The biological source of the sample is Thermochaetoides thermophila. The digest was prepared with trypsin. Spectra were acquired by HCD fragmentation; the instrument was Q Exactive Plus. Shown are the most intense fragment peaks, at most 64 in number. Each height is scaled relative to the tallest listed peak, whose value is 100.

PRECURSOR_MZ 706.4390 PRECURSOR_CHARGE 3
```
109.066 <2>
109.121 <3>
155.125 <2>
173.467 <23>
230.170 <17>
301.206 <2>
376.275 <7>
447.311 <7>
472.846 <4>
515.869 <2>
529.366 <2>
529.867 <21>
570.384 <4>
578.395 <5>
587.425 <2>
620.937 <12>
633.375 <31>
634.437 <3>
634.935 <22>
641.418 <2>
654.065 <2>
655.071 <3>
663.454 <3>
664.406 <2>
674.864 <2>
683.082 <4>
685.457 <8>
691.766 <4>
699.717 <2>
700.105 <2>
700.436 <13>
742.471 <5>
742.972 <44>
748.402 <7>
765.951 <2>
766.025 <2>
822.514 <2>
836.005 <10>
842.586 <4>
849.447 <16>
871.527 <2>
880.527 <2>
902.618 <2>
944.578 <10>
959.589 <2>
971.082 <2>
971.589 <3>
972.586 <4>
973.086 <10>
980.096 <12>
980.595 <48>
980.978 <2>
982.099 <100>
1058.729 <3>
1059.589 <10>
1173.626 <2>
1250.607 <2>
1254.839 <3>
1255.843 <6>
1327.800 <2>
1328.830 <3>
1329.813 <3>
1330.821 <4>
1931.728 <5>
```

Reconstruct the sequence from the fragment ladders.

The precursor has m/z 706.4390 and charge 3+, which gives a neutral mass of 2116.295 Da.

The y ions, taken from the C-terminus, build up from water plus a proton (19.018):
y1 376.275: +357.257 = K(+229.16)
y2 447.311: +71.036 = A
y(n) 633.375: +186.064 = a gap, perhaps W, or A + D, or E + G
y(n) 748.402: +115.027 = D
y(n) 849.447: +101.045 = T
y(n) 1059.589: +210.142 = a gap, perhaps L/I + P
y(n) 1173.626: +114.037 = N
Intact peptide (MH+) less the final y ion: 943.68 = maybe K(+229.16) + K(+229.16), after taking off the terminal +229.16

b series, N-terminal end first, starting from the mass of a proton (1.007):
b1 587.425: +586.418 = K(+229.16) with the terminal +229.16
b3 1058.729: +471.304 = a gap, perhaps K(+229.16) + N

From b 587.425, y 1173.626 and the neutral mass: 357.26 = K(+229.16)

Reading, N- to C-terminus: [TMT6plex]-K[TMT6plex]K[TMT6plex]N(210.142 Da)TD(186.064 Da)AK[TMT6plex] (unresolved stretches are given as masses).

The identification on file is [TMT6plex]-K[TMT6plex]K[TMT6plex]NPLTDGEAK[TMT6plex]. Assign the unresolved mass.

PL weighs 210.137, for the gap of 210.142.
GE weighs 186.064, for the gap of 186.064.
Peptide mass: 2116.303 Da (calculated).

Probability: 99%
Ion assignments:
- 742.972: b_7^2+
- 633.375: y_4
- 634.935: b_5^2+
- 529.867: b_3^2+
- 230.170: whole tag
- 849.447: y_6
- 700.436: precursor-18^3+
- 836.005: b_9^2+
- 1059.589: y_8
- 685.457: b_6^2+
- 748.402: y_5
- 376.275: y_1
- 447.311: y_2
- 578.395: b_4^2+
- 472.846: b_2^2+
- 1058.729: b_3
- 587.425: b_1
- 871.527: b_10^2+
- 1173.626: y_9
- 765.951: y_10^2+